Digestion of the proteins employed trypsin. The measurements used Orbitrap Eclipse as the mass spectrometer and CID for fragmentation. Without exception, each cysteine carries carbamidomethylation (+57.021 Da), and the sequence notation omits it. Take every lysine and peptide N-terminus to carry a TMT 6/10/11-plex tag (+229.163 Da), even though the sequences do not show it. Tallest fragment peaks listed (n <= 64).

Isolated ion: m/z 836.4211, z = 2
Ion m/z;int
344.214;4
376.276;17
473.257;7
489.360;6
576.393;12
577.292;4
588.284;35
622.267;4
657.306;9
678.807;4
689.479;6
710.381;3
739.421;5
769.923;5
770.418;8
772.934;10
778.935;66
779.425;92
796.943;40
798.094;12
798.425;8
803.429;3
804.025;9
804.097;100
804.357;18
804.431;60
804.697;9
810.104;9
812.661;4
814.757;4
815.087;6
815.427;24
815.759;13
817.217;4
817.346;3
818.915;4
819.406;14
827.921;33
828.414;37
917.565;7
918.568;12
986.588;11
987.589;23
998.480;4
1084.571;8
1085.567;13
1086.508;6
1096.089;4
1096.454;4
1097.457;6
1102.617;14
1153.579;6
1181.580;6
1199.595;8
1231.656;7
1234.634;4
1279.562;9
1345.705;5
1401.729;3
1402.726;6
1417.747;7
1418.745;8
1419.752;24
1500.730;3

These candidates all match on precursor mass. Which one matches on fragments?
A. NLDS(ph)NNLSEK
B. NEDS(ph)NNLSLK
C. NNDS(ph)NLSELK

B

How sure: very high, 99%
Identified fragments:
m/z 344.214: b1
m/z 376.276: y1
m/z 473.257: b2
m/z 489.360: y2
m/z 576.393: y3
m/z 588.284: b3
m/z 657.306: b4-H3PO4
m/z 689.479: y4
m/z 917.565: y6
m/z 986.588: y7-H3PO4
m/z 998.480: b7-H3PO4
m/z 1084.571: y7
m/z 1096.454: b7
m/z 1181.580: y8-H2O
m/z 1199.595: y8